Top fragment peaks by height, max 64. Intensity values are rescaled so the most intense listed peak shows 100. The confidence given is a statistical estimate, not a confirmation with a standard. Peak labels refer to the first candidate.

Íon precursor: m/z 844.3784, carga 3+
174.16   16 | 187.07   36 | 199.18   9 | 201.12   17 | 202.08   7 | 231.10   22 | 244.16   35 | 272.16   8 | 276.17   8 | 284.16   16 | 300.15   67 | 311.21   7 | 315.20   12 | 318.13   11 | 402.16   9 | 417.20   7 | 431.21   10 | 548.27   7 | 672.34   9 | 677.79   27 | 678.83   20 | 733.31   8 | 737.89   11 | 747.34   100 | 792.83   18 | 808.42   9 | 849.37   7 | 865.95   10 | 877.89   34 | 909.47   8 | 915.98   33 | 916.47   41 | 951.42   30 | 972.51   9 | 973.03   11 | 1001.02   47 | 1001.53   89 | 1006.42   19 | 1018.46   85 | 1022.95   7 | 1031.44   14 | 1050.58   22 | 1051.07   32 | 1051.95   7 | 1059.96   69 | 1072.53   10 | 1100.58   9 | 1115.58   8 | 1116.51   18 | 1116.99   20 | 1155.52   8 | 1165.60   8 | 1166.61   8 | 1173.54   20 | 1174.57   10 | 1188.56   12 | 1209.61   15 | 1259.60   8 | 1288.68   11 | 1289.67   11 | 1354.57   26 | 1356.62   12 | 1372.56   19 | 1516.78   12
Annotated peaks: 276.17 -> y2 +TR | 747.34 -> y7 | 1006.42 -> y10 +GSD | 1354.57 -> y13 +PNH | 677.79 -> y13(2+) | 792.83 -> y15(2+) +TE | 849.37 -> y16(2+) +L | 877.89 -> y17(2+) +G | 951.42 -> y18(2+) +F | 1031.44 -> y19(2+) +C[Carbamidomethyl] | 1059.96 -> y20(2+) +G | 187.07 -> b2 +GE | 300.15 -> b3 +L | 733.31 -> y14-H2O(2+) | 272.16 -> a3
Plausible peptides: {"GELLGC[Carbamidomethyl]FGLTEPNHGSDPGGMETR": "very strong"}
PTMs: carbamidomethylation on C6
Error: -3.3 ppm
Matched intensity: 35%
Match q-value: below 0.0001
Precursor neutral mass: 2530.113 Da
Probably co-isolated: ISTEVGITNVDLSTVDKDQSIAPK/3 at m/z 844.11, with 201.12 -> b2 | 244.16 -> y2 | 315.20 -> y3 | 431.21 -> b4 | 1001.53 -> y9 | 1516.78 -> y14

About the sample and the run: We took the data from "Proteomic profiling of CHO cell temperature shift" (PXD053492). Sample species: Cricetulus griseus. Experimental condition: strain: CHO-K1 (monoclonal antibody producing); material: cells; medium: SFM-II; treatment: temperature shift to 31 °C. The digesting enzyme was trypsin. The spectra come from Orbitrap Eclipse, and fragmentation was by HCD.